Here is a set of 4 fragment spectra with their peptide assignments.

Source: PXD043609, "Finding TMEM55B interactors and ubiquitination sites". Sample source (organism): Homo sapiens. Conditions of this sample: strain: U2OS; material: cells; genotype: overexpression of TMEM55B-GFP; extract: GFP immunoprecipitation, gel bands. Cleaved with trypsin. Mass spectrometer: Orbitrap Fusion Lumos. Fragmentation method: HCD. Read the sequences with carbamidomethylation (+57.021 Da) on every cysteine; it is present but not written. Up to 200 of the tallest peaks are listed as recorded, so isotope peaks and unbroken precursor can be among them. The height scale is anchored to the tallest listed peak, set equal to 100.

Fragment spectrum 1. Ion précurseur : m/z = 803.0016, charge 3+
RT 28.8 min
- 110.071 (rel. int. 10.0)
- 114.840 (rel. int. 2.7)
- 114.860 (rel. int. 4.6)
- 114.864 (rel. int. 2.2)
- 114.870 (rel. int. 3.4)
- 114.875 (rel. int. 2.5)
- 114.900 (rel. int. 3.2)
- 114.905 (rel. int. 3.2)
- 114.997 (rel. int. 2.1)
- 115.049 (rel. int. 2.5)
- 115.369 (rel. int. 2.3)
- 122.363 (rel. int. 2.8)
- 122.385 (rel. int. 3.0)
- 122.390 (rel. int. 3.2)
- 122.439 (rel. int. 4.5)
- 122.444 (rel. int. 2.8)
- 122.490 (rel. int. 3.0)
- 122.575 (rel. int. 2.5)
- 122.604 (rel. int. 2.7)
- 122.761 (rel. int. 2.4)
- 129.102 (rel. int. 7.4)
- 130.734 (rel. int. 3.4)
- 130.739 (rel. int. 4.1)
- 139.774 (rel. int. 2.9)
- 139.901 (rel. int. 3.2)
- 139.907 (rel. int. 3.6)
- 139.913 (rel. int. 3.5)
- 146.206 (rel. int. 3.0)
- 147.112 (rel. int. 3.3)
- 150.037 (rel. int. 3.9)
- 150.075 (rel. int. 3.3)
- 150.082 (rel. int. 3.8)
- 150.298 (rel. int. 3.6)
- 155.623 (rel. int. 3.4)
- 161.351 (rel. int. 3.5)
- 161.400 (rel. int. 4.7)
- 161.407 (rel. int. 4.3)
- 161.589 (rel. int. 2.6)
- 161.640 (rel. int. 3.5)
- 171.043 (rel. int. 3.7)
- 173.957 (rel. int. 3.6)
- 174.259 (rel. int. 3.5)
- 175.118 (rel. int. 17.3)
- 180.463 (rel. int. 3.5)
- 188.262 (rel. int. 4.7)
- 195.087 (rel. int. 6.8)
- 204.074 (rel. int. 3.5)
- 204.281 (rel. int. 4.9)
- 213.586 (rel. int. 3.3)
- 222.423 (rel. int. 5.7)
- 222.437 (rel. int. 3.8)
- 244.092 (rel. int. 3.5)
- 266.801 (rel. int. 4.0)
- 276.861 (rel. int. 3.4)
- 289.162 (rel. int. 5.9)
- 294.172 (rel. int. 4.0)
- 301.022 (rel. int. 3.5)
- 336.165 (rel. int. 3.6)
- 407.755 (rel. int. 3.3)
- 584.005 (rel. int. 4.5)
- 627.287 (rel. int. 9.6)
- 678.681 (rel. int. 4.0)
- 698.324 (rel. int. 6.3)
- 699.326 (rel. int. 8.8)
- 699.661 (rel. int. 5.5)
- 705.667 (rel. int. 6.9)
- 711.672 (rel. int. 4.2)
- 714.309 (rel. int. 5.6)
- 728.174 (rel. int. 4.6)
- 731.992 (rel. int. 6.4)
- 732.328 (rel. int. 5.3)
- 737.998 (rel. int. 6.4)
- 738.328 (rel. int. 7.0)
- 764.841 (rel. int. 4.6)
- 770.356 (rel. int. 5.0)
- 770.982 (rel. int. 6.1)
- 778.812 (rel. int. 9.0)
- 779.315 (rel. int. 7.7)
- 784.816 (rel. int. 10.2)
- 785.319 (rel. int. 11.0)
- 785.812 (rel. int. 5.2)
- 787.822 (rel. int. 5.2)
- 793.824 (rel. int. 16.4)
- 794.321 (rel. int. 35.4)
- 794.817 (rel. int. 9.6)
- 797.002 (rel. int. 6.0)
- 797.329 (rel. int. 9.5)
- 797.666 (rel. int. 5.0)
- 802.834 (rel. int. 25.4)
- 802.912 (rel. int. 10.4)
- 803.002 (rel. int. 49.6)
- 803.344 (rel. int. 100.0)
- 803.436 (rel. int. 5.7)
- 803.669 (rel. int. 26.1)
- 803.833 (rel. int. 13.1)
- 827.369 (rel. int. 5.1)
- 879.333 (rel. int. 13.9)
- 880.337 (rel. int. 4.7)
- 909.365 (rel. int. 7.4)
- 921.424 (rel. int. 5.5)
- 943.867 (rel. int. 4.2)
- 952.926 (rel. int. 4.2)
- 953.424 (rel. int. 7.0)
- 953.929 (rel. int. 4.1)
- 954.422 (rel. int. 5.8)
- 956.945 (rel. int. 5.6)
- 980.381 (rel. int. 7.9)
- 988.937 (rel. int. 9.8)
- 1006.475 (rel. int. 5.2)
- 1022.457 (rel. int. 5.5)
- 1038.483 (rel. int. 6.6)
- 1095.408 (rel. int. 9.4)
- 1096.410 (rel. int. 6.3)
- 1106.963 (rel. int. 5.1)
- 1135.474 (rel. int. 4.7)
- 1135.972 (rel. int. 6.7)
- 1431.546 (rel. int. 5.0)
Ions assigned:
| m/z | ion |
|---|---|
| 147.112 | y1+ +K |
| 879.333 | y7+ |
| 980.381 | y8+ +T |
| 1095.408 | y9+ +D |
| 1106.963 | y19++ |
| 1135.474 | y20++ +G |
| 195.087 | b2+ +HG |
| 627.287 | b6+ |
| 698.324 | b7+ +A |
| 827.369 | b8+ +E |
| 714.309 | b13++ |
| 764.841 | b14++ +T |
| 129.102 | y1-H2O+ |
| 797.002 | prec-H2O+++ |
| 803.002 | prec+++ |
| 110.071 | H immonium |
| 797.329 | prec-H2O+++ isotope |
| 797.666 | prec-H2O+++ 2nd isotope |
| 880.337 | y7+ isotope |
| 1096.410 | y9+ isotope |
| 1135.972 | y20++ isotope |
Putative peptide: HGGDLFAENENKDTPCDCAEK
Match probability: 90%
Modifications: only the fixed ones

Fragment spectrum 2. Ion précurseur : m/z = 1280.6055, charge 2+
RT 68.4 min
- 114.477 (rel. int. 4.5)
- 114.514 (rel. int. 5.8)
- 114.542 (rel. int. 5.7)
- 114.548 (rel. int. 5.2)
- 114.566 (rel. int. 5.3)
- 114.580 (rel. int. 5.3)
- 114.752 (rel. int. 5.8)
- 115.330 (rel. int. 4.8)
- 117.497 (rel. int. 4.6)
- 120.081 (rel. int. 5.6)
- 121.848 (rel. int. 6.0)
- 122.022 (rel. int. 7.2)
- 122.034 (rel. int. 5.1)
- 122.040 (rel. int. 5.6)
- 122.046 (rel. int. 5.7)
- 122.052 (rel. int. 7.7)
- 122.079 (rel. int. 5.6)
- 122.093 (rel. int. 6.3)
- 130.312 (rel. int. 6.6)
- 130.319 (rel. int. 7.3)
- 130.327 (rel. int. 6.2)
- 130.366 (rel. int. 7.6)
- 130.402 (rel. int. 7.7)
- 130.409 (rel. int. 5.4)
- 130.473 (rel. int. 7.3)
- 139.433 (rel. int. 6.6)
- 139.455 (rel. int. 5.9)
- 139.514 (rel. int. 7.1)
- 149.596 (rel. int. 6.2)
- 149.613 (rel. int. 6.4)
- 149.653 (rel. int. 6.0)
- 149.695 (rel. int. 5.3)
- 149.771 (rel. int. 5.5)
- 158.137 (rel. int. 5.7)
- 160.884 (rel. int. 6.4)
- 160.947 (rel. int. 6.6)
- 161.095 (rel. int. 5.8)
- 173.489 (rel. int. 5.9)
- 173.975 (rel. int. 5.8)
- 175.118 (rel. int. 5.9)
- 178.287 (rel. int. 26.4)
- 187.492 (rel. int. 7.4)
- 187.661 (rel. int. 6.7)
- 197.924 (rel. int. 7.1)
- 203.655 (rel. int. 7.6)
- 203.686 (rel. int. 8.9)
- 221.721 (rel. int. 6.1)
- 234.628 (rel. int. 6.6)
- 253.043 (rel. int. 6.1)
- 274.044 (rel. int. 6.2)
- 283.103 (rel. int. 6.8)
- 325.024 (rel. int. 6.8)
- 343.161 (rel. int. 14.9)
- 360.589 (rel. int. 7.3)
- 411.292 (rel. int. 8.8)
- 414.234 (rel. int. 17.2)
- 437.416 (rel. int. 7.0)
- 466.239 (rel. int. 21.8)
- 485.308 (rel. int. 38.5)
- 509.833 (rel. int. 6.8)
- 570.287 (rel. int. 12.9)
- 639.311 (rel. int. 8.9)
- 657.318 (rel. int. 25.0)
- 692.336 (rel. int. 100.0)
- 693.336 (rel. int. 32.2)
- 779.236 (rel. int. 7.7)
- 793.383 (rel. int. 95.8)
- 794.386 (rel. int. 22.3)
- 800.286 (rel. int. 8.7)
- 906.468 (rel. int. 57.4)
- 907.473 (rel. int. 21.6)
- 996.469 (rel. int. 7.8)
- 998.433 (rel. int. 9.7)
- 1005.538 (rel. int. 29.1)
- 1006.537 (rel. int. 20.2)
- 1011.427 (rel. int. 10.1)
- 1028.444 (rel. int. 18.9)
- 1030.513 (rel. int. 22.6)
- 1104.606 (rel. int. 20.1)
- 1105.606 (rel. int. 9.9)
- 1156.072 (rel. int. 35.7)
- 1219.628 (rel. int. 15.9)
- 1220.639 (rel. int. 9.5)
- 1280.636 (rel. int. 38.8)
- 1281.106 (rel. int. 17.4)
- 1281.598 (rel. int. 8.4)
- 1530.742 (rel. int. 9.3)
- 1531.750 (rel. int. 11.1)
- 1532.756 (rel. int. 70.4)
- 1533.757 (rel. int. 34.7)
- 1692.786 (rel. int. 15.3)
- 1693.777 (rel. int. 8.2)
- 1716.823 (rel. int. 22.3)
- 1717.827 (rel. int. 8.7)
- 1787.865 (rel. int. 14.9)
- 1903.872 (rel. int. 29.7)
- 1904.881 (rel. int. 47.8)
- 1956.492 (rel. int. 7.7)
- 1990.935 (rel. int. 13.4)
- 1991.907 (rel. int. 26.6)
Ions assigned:
| m/z | ion |
|---|---|
| 175.118 | y1+ +R |
| 466.239 | y4+ +SFG |
| 692.336 | y6+ +PE |
| 793.383 | y7+ +T |
| 906.468 | y8+ +I |
| 1005.538 | y9+ +V |
| 1104.606 | y10+ +V |
| 1219.628 | y11+ +D |
| 1532.756 | y14+ +PSE |
| 1692.786 | y15+ +C |
| 1903.872 | y17+ +PN |
| 343.161 | b4+ |
| 570.287 | b6+ +VQ |
| 657.318 | b7+ +S |
| 1028.444 | b10+ +PNC |
| 639.311 | b7-H2O+ |
| 1011.427 | b10-NH3+ |
| 120.081 | F immonium |
| 693.336 | y6+ isotope |
| 794.386 | y7+ isotope |
| 907.473 | y8+ isotope |
| 1006.537 | y9+ isotope |
| 1105.606 | y10+ isotope |
| 1220.639 | y11+ isotope |
| 1533.757 | y14+ isotope |
| 1693.777 | y15+ isotope |
| 1904.881 | y17+ isotope |
Putative peptide: LGGDVQSPNCPSEDVVITPESFGR
Match probability: 99%
Modifications: only the fixed ones

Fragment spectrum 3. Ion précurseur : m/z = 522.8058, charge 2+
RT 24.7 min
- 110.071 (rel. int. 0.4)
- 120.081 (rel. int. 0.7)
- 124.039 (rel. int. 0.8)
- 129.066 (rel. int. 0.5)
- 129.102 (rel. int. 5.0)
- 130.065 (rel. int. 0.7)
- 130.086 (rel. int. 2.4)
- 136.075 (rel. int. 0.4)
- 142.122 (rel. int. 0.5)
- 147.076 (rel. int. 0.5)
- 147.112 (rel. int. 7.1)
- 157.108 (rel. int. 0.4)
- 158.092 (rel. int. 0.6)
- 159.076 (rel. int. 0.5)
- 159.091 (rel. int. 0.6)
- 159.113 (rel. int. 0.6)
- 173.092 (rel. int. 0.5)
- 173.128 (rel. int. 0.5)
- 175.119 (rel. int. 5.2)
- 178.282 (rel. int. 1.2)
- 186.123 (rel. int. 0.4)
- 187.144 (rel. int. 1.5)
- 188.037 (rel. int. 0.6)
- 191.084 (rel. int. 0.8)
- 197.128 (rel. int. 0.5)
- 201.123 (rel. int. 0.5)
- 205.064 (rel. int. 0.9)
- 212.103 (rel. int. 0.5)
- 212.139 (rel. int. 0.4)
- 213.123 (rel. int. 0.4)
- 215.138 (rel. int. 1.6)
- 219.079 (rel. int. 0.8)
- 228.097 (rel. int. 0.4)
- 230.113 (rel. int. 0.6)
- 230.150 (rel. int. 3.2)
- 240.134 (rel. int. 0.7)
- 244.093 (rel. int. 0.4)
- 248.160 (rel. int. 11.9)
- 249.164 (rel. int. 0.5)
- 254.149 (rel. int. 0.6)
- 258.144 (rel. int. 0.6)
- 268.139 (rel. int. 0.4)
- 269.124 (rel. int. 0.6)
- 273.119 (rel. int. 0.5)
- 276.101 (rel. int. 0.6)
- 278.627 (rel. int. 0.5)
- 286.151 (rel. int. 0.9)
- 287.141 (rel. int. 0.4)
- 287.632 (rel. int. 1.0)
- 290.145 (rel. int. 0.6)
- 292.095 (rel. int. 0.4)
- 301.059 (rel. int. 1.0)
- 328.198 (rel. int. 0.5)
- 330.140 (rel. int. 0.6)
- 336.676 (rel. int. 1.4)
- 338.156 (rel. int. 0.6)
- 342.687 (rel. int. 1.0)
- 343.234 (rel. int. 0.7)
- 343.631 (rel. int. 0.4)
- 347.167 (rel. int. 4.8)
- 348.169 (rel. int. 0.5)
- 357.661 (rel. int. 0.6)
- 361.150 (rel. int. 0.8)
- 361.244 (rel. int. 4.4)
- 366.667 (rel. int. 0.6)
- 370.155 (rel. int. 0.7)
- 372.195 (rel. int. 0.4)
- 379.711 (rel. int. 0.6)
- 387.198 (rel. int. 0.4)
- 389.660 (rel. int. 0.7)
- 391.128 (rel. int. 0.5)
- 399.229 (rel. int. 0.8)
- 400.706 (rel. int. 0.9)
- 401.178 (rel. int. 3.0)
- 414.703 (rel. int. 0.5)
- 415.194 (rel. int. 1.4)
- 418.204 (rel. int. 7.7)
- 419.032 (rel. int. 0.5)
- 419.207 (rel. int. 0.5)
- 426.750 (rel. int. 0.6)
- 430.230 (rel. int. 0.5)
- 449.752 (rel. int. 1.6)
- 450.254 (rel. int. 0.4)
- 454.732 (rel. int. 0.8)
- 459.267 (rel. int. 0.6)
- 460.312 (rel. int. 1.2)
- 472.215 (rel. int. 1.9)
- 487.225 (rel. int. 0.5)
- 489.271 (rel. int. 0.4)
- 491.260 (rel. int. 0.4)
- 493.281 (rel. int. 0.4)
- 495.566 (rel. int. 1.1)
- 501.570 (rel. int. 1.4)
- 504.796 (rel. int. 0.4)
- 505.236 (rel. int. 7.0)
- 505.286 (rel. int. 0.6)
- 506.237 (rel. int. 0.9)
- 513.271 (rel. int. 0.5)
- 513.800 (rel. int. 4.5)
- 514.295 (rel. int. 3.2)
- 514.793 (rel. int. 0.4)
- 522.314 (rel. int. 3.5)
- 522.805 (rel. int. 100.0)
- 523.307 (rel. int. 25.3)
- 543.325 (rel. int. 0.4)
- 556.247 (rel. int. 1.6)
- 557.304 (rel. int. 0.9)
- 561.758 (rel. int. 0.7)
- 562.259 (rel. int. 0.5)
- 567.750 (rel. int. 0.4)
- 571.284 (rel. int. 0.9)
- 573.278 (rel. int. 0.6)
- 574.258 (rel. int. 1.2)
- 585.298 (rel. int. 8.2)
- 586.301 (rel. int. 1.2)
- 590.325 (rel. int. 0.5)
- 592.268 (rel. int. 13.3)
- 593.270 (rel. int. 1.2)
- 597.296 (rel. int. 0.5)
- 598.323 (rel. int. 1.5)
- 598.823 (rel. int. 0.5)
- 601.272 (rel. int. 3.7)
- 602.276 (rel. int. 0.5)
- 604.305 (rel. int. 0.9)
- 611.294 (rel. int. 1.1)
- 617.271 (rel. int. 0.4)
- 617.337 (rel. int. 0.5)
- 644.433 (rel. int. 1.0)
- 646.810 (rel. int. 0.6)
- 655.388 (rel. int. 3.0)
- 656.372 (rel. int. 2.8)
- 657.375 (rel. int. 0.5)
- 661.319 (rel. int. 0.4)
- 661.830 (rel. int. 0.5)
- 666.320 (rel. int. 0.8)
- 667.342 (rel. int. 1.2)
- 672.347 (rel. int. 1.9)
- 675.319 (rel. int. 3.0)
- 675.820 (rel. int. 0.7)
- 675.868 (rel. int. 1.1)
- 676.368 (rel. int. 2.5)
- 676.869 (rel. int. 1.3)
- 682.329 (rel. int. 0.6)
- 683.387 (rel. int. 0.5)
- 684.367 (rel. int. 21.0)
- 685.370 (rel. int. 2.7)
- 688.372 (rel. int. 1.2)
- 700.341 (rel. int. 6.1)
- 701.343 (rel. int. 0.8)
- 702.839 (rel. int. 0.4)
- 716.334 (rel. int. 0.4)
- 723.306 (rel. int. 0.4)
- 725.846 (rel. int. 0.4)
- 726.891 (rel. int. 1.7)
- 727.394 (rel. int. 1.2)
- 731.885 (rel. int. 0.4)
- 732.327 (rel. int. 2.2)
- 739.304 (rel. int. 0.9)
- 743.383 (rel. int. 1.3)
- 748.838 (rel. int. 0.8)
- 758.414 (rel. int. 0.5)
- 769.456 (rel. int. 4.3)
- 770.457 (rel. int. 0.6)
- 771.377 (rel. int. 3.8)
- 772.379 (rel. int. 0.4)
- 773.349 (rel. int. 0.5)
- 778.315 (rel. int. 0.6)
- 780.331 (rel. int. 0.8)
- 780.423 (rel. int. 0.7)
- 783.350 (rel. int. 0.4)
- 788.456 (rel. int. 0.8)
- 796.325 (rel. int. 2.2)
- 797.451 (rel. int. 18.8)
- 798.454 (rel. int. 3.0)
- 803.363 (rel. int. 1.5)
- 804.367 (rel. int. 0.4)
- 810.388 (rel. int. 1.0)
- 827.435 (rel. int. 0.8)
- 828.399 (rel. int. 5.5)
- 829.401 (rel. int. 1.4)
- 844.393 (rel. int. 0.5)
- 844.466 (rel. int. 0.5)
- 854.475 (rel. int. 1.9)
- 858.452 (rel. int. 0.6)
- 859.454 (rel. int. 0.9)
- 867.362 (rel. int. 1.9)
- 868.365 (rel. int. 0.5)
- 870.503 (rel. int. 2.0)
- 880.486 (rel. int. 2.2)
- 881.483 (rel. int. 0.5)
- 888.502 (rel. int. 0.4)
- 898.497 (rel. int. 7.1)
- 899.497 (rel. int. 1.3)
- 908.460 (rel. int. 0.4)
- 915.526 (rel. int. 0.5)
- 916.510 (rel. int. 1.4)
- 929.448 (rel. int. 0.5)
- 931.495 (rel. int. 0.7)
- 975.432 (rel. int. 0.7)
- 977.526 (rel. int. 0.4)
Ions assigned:
| m/z | ion |
|---|---|
| 147.112 | y1+ +K |
| 248.160 | y2+ +T |
| 361.244 | y3+ +L |
| 460.312 | y4+ +V |
| 644.433 | y6+ +AL |
| 888.502 | y8+ +ED |
| 286.151 | b2+ +RE |
| 401.178 | b3+ +D |
| 472.215 | b4+ +A |
| 585.298 | b5+ +L |
| 684.367 | b6+ +V |
| 342.687 | b6++ |
| 797.451 | b7+ +L |
| 399.229 | b7++ |
| 898.497 | b8+ +T |
| 449.752 | b8++ |
| 129.102 | y1-H2O+ |
| 130.086 | y1-NH3+ |
| 230.150 | y2-H2O+ |
| 343.234 | y3-H2O+ |
| 268.139 | b2-H2O+ |
| 269.124 | b2-NH3+ |
| 228.097 | b4-NH3++ |
| 667.342 | b6-NH3+ |
| 780.423 | b7-NH3+ |
| 880.486 | b8-H2O+ |
| 557.304 | a5+ |
| 656.372 | a6+ |
| 769.456 | a7+ |
| 870.503 | a8+ |
| 513.800 | prec-H2O++ |
| 514.295 | prec-NH3++ |
| 522.805 | prec++ |
| 187.144 | LT-CO internal |
| 197.128 | LT-H2O internal |
| 215.138 | LT internal |
| 249.164 | y2+ isotope |
| 450.254 | b8++ isotope |
| 514.793 | prec-NH3++ isotope |
| 523.307 | prec++ isotope |
| 586.301 | b5+ isotope |
| 657.375 | a6+ isotope |
| 685.370 | b6+ isotope |
| 770.457 | a7+ isotope |
| 798.454 | b7+ isotope |
| 881.483 | b8-H2O+ isotope |
| 899.497 | b8+ isotope |
Putative peptide: REDALVLTK
Match probability: 99%
Modifications: none

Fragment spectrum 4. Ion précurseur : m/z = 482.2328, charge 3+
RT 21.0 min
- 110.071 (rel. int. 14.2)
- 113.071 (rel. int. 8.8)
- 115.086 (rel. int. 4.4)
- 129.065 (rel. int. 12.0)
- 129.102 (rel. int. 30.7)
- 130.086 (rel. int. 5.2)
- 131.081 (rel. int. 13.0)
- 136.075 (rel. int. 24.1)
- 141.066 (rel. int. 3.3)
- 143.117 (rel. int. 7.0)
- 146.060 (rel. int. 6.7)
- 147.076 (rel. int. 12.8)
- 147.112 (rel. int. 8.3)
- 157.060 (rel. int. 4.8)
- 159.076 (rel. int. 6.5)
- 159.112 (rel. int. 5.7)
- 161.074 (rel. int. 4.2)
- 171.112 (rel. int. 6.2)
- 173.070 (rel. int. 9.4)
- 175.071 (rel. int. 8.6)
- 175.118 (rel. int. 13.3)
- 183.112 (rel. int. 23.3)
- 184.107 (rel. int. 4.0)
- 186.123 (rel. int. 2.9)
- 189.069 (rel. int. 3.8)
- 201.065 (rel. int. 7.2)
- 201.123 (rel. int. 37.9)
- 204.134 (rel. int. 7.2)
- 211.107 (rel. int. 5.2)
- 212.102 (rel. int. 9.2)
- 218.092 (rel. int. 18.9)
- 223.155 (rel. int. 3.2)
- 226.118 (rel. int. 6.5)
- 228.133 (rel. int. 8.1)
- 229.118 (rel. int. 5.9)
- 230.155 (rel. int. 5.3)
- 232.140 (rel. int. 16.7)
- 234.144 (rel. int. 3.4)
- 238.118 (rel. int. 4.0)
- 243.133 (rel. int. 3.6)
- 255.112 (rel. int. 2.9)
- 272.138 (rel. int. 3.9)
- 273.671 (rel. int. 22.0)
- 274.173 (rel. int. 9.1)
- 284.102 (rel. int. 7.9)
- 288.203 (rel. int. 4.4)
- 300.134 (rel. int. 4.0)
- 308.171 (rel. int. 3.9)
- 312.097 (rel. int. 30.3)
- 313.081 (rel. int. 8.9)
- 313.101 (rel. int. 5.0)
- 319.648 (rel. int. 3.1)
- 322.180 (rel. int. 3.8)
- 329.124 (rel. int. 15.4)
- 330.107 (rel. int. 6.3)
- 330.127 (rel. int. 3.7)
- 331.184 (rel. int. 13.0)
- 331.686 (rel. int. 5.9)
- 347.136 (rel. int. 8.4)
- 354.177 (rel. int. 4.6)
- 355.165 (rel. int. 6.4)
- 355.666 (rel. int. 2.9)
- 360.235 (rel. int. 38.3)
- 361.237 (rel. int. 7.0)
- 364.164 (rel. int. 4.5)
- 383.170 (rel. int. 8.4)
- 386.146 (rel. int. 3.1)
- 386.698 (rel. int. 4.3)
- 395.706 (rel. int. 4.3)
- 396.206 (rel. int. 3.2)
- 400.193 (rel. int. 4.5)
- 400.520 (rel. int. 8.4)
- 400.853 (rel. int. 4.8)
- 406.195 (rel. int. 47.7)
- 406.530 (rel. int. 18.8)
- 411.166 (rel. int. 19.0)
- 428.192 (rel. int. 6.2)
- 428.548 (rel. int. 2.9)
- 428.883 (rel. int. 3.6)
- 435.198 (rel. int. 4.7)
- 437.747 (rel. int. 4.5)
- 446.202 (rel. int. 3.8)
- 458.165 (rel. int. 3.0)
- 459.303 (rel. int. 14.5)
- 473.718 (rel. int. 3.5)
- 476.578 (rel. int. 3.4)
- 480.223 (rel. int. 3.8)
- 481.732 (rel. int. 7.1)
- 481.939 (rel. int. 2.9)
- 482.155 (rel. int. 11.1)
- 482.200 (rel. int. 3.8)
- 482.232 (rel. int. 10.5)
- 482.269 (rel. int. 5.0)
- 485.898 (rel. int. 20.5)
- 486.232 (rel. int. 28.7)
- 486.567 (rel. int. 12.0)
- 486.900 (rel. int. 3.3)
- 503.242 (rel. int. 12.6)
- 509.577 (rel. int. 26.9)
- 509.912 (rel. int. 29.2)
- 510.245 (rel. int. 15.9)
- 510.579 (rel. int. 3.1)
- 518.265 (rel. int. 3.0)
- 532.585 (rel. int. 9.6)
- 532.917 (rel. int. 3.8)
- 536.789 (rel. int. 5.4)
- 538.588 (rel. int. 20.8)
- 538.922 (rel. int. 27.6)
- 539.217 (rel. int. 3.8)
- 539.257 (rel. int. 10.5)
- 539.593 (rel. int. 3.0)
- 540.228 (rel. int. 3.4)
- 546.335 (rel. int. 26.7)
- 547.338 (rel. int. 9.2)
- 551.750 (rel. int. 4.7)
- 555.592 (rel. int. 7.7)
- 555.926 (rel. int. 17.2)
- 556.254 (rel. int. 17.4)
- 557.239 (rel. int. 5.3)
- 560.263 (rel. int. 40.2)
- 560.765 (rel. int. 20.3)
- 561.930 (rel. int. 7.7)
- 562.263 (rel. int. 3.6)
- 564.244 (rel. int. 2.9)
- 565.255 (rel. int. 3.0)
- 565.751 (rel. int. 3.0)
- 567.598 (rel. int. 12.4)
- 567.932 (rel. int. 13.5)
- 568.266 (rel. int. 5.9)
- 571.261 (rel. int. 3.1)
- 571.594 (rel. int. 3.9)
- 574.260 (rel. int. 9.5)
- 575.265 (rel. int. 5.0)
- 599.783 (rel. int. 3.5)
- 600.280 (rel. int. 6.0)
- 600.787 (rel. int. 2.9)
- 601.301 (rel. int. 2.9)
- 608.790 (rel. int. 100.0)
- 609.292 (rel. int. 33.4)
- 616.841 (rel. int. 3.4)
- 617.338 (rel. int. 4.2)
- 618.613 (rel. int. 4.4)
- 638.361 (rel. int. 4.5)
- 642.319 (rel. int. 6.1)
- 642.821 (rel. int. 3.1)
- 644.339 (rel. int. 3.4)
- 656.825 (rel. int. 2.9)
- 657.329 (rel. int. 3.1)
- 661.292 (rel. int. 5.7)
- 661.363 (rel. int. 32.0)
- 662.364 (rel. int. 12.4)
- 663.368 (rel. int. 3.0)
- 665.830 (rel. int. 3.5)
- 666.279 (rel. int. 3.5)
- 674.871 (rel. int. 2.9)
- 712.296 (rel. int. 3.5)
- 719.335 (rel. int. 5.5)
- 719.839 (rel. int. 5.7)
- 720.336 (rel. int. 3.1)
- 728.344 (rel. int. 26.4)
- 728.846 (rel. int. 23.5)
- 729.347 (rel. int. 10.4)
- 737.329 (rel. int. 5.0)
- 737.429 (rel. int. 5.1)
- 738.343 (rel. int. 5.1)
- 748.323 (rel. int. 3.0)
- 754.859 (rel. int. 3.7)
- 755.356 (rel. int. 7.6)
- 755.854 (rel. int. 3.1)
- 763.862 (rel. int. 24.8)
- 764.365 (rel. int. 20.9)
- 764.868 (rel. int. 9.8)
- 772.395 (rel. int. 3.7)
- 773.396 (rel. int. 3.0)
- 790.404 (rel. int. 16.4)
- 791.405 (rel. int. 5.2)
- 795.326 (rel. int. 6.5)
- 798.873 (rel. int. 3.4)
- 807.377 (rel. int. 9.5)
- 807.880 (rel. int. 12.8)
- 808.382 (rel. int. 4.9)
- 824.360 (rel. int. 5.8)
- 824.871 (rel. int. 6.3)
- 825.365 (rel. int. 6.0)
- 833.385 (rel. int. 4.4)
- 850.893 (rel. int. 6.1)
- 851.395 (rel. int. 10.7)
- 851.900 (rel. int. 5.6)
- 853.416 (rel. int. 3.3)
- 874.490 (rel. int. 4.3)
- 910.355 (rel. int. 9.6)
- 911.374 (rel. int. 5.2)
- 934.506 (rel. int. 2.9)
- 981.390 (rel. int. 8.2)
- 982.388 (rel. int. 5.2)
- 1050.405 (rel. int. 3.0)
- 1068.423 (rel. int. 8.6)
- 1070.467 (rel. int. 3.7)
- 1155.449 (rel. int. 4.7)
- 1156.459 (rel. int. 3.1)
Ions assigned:
| m/z | ion |
|---|---|
| 147.112 | y1+ +K |
| 204.134 | y2+ +G |
| 364.164 | y3+ +C |
| 435.198 | y4+ +A |
| 564.244 | y5+ +E |
| 503.242 | y9++ |
| 560.263 | y10++ +N |
| 608.790 | y11++ +P |
| 406.195 | y11+++ |
| 229.118 | b2+ +EV |
| 129.102 | y1-H2O+ |
| 130.086 | y1-NH3+ |
| 186.123 | y2-H2O+ |
| 347.136 | y3-NH3+ |
| 551.750 | y10-NH3++ |
| 599.783 | y11-H2O++ |
| 600.280 | y11-NH3++ |
| 211.107 | b2-H2O+ |
| 201.123 | a2+ |
| 482.232 | prec+++ |
| 406.530 | y11+++ isotope |
| 560.765 | y10++ isotope |
| 609.292 | y11++ isotope |
Putative peptide: EVPNGLRDEACGK
Match probability: 99%
Modifications: only the fixed ones